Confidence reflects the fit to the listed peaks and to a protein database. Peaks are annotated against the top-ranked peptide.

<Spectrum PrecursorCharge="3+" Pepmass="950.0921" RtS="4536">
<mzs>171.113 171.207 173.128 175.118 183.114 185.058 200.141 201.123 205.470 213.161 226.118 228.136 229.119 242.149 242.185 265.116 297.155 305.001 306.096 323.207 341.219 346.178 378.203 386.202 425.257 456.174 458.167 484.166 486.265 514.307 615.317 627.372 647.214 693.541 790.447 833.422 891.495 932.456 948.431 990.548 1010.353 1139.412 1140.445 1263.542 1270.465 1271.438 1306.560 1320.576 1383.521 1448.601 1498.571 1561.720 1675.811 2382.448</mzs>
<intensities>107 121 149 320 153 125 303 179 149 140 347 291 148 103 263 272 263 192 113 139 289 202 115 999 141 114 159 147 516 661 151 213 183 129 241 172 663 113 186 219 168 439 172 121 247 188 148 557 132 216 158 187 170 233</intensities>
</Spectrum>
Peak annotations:
| m/z | ion |
|---|---|
| 386.202 | y5 |
| 514.307 | y6 |
| 627.372 | y7 |
| 790.447 | y8 |
| 891.495 | y9 |
| 990.548 | y10 |
| 484.166 | b4 |
| 647.214 | b5 |
| 1010.353 | b8 |
| 1139.412 | b9 |
| 1270.465 | b10 |
| 1383.521 | b11 |
| 1498.571 | b12 |
| 226.118 | int. PGA |
| 297.155 | int. PGAA |
| 378.203 | int. TYL |
Proposed peptide: GC[+57.0215]EHYFTDEMLDC[+57.0215]SLVTYLKPGAAA (high)
Chemical formula: C124H186N30O41S3; Monoisotopic mass: 2847.2554 Da; Intensity explained: 41%; Bonds covered: 13 of 24; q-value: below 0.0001; Source protein: Hydroxymycolate synthase MmaA4 (mmaA4, Q79FX8); Residues: 277-301; Organism: Mycobacterium tuberculosis; Order not shown by the fragments: G1-H4, F6-D8, C13-L15, P21-A25

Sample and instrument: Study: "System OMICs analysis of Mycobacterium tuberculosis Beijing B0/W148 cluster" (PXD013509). Sample species: Mycobacterium tuberculosis. Proteogenomic and multi-omics characterisation of Mycobacterium tuberculosis strain RUS_B0, a representative of the Beijing B0/W148 cluster, compared with reference strain H37Rv. Label-free proteomics of cultured cells was combined with genome and RNA-seq data to find expression differences, correct gene start sites and identify new genes; the H37Rv proteome came from a separate dataset. Recorded for this sample: material: cells; medium: Middlebrook 7H9 with OADC; extract: whole-cell lysate, in-gel trypsin digest. The peptides come from proteins digested with trypsin. The mass spectrometer used for acquisition was Q Exactive.